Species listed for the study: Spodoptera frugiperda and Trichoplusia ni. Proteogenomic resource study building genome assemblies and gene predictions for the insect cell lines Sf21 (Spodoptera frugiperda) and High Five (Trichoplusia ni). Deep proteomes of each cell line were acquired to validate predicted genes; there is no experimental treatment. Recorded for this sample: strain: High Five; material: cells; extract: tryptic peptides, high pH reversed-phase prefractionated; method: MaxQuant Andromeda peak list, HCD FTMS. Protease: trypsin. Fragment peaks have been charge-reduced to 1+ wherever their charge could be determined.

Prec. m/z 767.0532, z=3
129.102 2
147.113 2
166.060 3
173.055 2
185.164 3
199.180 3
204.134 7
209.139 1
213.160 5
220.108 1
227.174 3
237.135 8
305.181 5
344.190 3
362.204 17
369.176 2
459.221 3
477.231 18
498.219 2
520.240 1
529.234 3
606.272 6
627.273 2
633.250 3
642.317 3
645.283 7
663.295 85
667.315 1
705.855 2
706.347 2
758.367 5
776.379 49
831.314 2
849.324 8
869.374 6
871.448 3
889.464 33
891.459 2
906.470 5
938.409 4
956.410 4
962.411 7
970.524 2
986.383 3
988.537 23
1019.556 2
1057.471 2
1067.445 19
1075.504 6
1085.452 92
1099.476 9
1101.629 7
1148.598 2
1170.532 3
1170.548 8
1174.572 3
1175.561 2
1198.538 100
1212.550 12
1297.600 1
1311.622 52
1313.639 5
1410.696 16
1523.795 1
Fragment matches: 147.113 is y1, 204.134 is y2, 305.181 is y3, 362.204 is y4, 477.231 is y5, 606.272 is y6, 663.295 is y7, 776.379 is y8, 889.464 is y9, 988.537 is y10, 237.135 is b2, 667.315 is b6, 869.374 is b8, 956.410 is b9, 1085.452 is b10, 1198.538 is b11, 1311.622 is b12, 1410.696 is b13, 705.855 is b13²⁺, 129.102 is y1-H2O, 344.190 is y4-H2O, 459.221 is y5-H2O, 645.283 is y7-H2O, 758.367 is y8-H2O, 871.448 is y9-H2O, 970.524 is y10-H2O, 938.409 is b9-H2O, 1067.445 is b10-H2O, 209.139 is a2, 1170.548 is a11, 173.055 is int. N[+0.9840]G, 185.164 is int. LV-CO, 199.180 is int. IL-CO, 213.160 is int. LV, 227.174 is int. IL, 633.250 is int. PGEFSD
Possible peptides:
1. VHPGEFSDSEILVLLGEN[+0.9840]GTGK	confident, 99%
Modified residues: deamidation on N18; Explained intensity: 85%; Residues whose order the peaks leave open: V1-H2, P3-F6, S7-D8